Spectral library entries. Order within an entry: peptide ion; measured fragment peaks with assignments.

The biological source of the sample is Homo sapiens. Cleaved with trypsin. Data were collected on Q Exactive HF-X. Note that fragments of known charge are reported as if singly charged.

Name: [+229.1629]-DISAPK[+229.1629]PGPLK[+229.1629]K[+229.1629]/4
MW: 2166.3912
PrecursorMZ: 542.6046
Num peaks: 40
110.071 11
120.081 3
136.076 6
175.119 8
230.170 34 whole tag
343.254 4
345.197 7 b1
376.276 12 y1
386.259 3
430.286 4 a2
458.280 4 b2
545.314 5 b3
572.397 3
616.352 8 b4
927.079 3
929.526 3
942.625 4
943.670 4 y4
1000.695 3 y5
1041.502 3
1042.670 6 a6
1070.663 14 b6
1097.746 27 y6
1224.747 3 b8
1395.936 7
1470.907 17
1472.892 8
1552.057 13 y8
1626.029 27
1628.000 39
1710.131 5 y10
1823.211 5 y11
1851.161 4
1856.160 16
1901.153 3
1938.235 7
2005.181 4
2011.275 100
2023.187 18
2167.401 97 prec
Conf.: 99%

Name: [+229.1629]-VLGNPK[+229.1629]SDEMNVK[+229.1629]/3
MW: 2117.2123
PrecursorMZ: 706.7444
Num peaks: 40
110.071 11
136.076 17
175.119 11
176.160 5
230.170 49 whole tag
301.244 10 a1
329.238 16 b1
358.228 5
376.276 23 y1
442.323 6 b2
447.231 4
500.303 5
555.325 17
589.387 4 y3
591.367 8
613.389 8 b4
662.404 7
720.428 5 y4
762.375 5
849.473 8 y5
859.438 11
1051.529 5 y7
1056.532 5
1255.620 11
1258.630 8
1269.758 18 b8
1348.714 7
1398.801 5 b9
1413.757 56
1421.781 9
1505.841 15 y9
1643.884 9 b11
1677.909 9
1789.991 14 y12
1836.989 7
1889.057 5
1944.073 7
1961.094 72
2101.203 9
2118.223 100 prec
Conf.: 99%

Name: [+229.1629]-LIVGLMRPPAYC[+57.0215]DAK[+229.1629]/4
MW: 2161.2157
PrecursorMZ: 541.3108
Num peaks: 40
110.071 28
120.081 28
133.043 21 immonium C(cam)
136.076 58 immonium Y
159.092 7
173.150 7
175.119 19
230.170 100 whole tag
248.181 13
301.243 38
315.260 9 a1
322.187 38
329.238 98
376.276 69 y1
442.320 10
447.313 37 y2
456.338 21 b2
469.334 21
489.360 13
555.407 7 b3
562.340 33 y3
593.315 8
612.430 13 b4
685.501 20
722.371 7 y4
782.529 10
803.532 9
1012.654 21 b7
1133.641 9
1218.652 7
1249.802 62 a10
1277.797 45 b10
1412.866 37 a11
1440.860 14 b11
1490.896 10
1715.921 7 b13
2222.200 10
2380.336 6
2543.384 15
2546.400 7
Conf.: 99%

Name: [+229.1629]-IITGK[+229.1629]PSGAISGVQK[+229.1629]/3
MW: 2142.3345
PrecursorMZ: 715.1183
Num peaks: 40
101.071 3 immonium Q
110.071 4
173.150 3
188.160 3
213.089 3
213.098 8
230.170 55 whole tag
315.260 12 a1
343.254 19 b1
376.276 13 y1
456.338 9 b2
504.336 9 y2
557.388 4 b3
585.358 3
660.425 5 y4
747.457 14 y5
816.549 7
860.542 4 y6
943.671 8 a5
971.666 15 b5
1155.753 3 b7
1172.685 21 y10
1212.772 7 b8
1255.818 10 a9
1283.811 14 b9
1368.900 4 a10
1396.894 7 b10
1483.927 3 b11
1540.947 7 b12
1586.965 5 y12
1641.019 3
1688.011 9 y13
1768.073 4 b14
1801.098 13 y14
1832.102 6
1914.179 5
1969.197 3
1987.220 51
2126.338 3
2143.345 100 prec
Conf.: 99%